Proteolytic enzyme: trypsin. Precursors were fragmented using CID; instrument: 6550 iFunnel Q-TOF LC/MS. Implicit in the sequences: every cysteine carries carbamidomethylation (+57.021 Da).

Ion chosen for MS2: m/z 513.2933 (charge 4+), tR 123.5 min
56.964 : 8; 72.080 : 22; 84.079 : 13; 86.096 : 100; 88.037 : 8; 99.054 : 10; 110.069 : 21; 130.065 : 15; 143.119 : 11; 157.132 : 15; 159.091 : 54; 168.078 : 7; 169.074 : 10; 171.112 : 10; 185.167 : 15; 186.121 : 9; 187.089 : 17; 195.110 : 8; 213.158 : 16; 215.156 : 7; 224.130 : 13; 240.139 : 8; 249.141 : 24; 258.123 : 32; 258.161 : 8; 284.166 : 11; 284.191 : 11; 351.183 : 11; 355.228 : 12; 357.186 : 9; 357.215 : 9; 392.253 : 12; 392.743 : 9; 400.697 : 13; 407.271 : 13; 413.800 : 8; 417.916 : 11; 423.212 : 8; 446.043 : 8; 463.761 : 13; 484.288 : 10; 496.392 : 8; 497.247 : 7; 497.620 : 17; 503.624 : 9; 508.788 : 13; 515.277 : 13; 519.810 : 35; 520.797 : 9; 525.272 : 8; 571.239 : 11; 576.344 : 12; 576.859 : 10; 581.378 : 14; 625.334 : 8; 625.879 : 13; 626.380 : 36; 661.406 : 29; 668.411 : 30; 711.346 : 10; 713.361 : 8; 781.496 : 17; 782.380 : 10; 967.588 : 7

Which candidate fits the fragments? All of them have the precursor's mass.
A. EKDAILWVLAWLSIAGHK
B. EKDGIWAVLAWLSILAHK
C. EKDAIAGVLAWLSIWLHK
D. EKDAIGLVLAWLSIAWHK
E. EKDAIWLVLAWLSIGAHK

Chosen: B (EKDGIWAVLAWLSILAHK).

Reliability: 0.99
Annotation:
V immonium	72.08
L/I immonium	86.10
H immonium	110.07
int GI-CO	143.12
W immonium	159.09
int GI	171.11
int VL-CO	185.17
b3++	187.09
int VL	213.16
b2-H2O	240.14
int WA	258.12
y2	284.17
b7++	400.70
y8++	484.29
precursor-H2O++++	508.79
y9++	519.81
b5-H2O	525.27
y10++	576.34
y5	581.38
y11++	625.88
y12++	661.41
y6	668.41
b6-H2O	711.35
y7	781.50
b7-H2O	782.38
y8	967.59